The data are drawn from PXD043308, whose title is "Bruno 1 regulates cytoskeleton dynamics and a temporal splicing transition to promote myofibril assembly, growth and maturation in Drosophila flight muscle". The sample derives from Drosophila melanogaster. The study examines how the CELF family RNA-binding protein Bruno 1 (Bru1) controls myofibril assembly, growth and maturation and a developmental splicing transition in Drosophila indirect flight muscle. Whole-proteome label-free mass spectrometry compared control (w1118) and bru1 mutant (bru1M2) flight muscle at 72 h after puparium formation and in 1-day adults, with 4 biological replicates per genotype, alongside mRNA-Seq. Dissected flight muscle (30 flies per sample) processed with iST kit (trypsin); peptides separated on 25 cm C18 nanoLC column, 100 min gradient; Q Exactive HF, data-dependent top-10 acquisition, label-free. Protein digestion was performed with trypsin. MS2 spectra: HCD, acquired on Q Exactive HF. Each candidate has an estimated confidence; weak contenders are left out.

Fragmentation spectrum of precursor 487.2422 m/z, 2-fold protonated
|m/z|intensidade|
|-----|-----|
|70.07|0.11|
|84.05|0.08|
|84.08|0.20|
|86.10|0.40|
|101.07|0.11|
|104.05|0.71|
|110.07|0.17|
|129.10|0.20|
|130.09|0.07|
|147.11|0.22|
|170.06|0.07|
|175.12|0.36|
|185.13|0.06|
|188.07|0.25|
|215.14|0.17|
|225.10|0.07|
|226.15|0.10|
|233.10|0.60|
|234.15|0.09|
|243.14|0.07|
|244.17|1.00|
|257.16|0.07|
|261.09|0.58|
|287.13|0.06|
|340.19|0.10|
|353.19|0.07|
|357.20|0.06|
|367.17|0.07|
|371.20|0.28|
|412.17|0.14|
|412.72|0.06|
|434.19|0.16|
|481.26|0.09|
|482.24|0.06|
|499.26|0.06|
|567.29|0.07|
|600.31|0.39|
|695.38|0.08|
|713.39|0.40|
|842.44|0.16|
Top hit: MEITQHSK - 0.99
Elemental formula: C40H68N12O14S; Precursor mass error: -0.0 ppm; Explained intensity: 68%; Cleavages seen: 7 of 7; Source protein: Large ribosomal subunit protein eL43 (RpL37A, Q9VMU4); Residues: 29-36; Organism: Drosophila melanogaster; Observed mass: 972.470 Da; Residues whose order the peaks leave open: none
Ion assignments: 147.11 [y1], 234.15 [y2], 371.20 [y3], 499.26 [y4], 600.31 [y5], 713.39 [y6], 357.20 [y6^2], 842.44 [y7], 261.09 [b2], 129.10 [y1-H2O], 130.09 [y1-NH3], 353.19 [y3-H2O], 481.26 [y4-H2O], 482.24 [y4-NH3], 695.38 [y6-H2O], 412.72 [y7-H2O^2], 233.10 [a2], 215.14 [int(IT)], 225.10 [int(HS)], 243.14 [int(EI)], 367.17 [int(TQH)], 84.05 [imm E-H2O], 84.08 [imm K-NH3], 86.10 [imm L/I], 101.07 [imm Q], 104.05 [imm M], 110.07 [imm H]